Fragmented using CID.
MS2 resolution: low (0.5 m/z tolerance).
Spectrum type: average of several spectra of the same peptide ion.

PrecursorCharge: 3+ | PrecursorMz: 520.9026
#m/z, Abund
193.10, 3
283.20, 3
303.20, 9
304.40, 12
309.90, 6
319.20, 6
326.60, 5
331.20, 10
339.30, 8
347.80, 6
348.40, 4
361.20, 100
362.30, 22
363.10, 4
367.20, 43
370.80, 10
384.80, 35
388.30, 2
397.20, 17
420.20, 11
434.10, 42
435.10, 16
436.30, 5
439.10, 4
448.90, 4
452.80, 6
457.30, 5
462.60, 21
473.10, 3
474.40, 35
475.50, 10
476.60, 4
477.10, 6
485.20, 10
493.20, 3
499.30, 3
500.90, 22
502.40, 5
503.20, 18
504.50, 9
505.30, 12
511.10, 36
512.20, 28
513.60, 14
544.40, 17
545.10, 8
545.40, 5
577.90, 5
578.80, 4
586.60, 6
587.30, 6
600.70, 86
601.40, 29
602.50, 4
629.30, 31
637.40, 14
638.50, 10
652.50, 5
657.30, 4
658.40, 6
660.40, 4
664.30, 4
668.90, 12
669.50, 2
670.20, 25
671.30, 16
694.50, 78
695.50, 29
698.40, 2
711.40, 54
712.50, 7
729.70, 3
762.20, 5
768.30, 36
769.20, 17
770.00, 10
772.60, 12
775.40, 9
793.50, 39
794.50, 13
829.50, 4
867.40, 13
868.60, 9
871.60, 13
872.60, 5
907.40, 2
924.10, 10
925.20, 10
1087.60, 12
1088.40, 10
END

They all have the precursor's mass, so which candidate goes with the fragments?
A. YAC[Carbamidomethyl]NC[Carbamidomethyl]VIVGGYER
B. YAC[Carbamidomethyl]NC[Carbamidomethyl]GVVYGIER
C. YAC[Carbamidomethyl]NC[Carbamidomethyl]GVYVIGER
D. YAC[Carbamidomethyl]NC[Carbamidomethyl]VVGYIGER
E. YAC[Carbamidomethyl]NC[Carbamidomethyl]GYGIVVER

D, peptide YAC[Carbamidomethyl]NC[Carbamidomethyl]VVGYIGER.

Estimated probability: 0.99
Fragment matches: 319.20 is y5++; 347.80 is y6++; 361.20 is y3; 362.30 is y3 iso1; 367.20 is a3; 384.80 is b6++; 397.20 is y7++; 434.10 is b7++; 457.30 is y4-NH3; 474.40 is y4; 475.50 is y4 iso1; 544.40 is b9++; 600.70 is b10++; 629.30 is b11++; 637.40 is y5; 694.50 is y6; 695.50 is y6 iso1; 768.30 is b6; 769.20 is b6 iso1; 793.50 is y7; 794.50 is y7 iso1; 867.40 is b7; 907.40 is b8-NH3; 1087.60 is b9; 1088.40 is b9 iso1